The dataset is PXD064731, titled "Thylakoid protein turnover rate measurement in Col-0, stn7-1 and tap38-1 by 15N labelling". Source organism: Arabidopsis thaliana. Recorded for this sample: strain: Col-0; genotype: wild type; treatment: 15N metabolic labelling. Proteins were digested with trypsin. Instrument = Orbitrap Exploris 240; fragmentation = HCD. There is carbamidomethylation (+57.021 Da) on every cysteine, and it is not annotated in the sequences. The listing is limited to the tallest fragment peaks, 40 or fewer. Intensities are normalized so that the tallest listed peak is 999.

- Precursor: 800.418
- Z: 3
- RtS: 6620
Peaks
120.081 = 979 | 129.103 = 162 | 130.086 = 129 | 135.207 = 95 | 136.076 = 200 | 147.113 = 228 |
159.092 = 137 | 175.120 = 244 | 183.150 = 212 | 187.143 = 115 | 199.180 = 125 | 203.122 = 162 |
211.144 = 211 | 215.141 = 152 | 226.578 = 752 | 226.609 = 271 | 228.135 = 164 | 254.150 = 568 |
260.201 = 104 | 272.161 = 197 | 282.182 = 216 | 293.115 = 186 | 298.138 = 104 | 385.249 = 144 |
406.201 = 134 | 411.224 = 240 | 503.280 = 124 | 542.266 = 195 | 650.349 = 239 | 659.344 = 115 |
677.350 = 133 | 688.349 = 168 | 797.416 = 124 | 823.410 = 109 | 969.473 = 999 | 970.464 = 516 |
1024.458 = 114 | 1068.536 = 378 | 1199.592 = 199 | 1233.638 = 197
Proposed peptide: ASILYELPLAEMVGDFFDQLK (99%)
PTMs: none; Molecular formula: C112H171N23O33S; Calculated monoisotopic mass: 2398.2130 Da; Matched intensity: 64%; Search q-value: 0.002; Protein match: Translation factor GUF1 homolog, chloroplastic (At5g08650, Q9FNM5); Residues: 521-541; Residues the ladder does not order: A1-I3, Y5-E6, L7-E11, G14-D15, D18-Q19
Fragment assignments: [(147.113, "y1 +K"), (260.201, "y2 +L"), (503.280, "y4 +DQ"), (650.349, "y5 +F"), (797.416, "y6 +F"), (969.473, "y8 +GD"), (1068.536, "y9 +V"), (1199.592, "y10 +M"), (272.161, "b3 +ASI"), (385.249, "b4 +L"), (677.350, "b6 +YE"), (129.103, "y1-18"), (130.086, "y1-17"), (254.150, "b3-18"), (659.344, "b6-18"), (183.150, "int LP-28"), (211.144, "int LP"), (282.182, "int PLA"), (293.115, "int YE"), (411.224, "int PLAE"), (542.266, "int PLAEM"), (120.081, "immonium F"), (136.076, "immonium Y")]